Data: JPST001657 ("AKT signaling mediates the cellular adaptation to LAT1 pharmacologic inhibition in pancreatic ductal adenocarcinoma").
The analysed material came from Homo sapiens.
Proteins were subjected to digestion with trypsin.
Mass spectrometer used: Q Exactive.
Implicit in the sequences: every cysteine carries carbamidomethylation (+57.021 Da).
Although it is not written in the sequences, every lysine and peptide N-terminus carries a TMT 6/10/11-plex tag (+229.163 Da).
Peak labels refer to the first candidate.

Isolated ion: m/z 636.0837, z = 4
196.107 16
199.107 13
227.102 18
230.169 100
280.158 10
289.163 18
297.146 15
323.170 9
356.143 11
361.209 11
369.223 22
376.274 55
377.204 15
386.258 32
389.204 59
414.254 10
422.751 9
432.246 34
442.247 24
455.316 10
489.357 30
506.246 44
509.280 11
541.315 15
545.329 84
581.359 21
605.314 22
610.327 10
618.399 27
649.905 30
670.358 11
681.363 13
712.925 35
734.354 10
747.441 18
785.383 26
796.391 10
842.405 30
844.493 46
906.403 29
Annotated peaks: {"y1": 376.274, "y2": 489.357, "y3": 618.399, "y4": 747.441, "y5": 844.493, "y5^2+": 422.751, "y7^2+": 649.905, "b1": 377.204, "b2": 506.246, "b3": 605.314, "b4": 734.354, "b6": 906.403, "y9-98^2+": 712.925, "b2-64": 442.247, "b3-64": 541.315, "b4-64": 670.358, "b5-64": 785.383, "b6-64": 842.405, "internal-PEE": 356.143, "intact tag": 230.169}
Sequence: M[+15.9949]EVEDGLGS[+79.9663]PKPEEIK
Certainty: 99%
Modified residues: oxidation on M1 and phosphorylation on S9 | Molecular formula: C99[13C]12H185N21[15N]3O38PS | Calculated mass: 2540.3054 Da | Precursor error: +0.1 ppm | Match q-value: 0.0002 | Residues whose order the peaks leave open: D5-G6, L7-S9, P10-K11